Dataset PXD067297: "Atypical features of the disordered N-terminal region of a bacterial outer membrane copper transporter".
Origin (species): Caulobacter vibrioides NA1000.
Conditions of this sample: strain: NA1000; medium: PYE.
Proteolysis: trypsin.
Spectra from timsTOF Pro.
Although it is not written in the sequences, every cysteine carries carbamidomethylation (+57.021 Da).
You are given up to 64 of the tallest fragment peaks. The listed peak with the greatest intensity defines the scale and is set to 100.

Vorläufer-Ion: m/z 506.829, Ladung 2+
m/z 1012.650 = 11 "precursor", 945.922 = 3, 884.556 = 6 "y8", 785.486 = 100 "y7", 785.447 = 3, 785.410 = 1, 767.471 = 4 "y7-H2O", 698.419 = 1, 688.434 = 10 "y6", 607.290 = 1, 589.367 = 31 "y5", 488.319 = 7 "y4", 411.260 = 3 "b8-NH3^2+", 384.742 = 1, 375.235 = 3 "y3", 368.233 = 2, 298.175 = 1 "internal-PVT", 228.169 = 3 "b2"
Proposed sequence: KVPVTILSR
Chance of being right: 99%
Runners-up: n/a
Mods: none; Formula: C46H85N13O12; Calculated monoisotopic mass: 1011.6441 Da; Intensity explained: 93%; Backbone bonds with an ion: 6 of 8; Species: Caulobacter vibrioides; Order not fixed by the main ion series: L7-R9